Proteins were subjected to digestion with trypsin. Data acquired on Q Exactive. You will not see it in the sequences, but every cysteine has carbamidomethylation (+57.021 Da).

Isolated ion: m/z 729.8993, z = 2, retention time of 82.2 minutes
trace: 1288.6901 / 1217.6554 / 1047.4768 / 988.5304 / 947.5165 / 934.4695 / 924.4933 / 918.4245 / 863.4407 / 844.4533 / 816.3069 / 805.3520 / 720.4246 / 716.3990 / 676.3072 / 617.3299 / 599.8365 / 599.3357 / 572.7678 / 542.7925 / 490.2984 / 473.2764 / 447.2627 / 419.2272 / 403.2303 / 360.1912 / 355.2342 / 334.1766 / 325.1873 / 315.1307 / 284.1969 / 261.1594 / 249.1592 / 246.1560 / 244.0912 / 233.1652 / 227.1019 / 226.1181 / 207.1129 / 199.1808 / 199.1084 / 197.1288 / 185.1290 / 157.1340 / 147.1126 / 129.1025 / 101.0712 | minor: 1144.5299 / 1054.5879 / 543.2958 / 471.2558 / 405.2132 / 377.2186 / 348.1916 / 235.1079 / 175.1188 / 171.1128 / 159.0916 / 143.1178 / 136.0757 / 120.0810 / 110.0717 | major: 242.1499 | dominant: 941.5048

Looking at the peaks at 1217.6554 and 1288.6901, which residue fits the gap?
The match is alanine (A): gap 71.0347, residue mass 71.0371.

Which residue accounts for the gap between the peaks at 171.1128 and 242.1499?
Spacing 71.0371 -> alanine (A), residue mass 71.0371.

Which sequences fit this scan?
- AVAYLPQVVDIDR, 0.99

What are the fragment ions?
941.5048 y8, 242.1499 b3, 171.1128 b2, 471.2558 y8++, 1054.5879 y9, 377.2186 a4, 175.1188 y1, 143.1178 a2, 136.0757 Y immonium, 405.2132 b4, 235.1079 internal AY, 348.1916 internal AYL, 403.2303 y3, 1217.6554 y10, 1288.6901 y11, 207.1129 internal AY-CO, 617.3299 y5, 226.1181 internal PQ, 716.3990 y6, 325.1873 internal PQV, 447.2627 internal VAYL, 844.4533 y7, 334.1766 internal VAY, 101.0712 Q immonium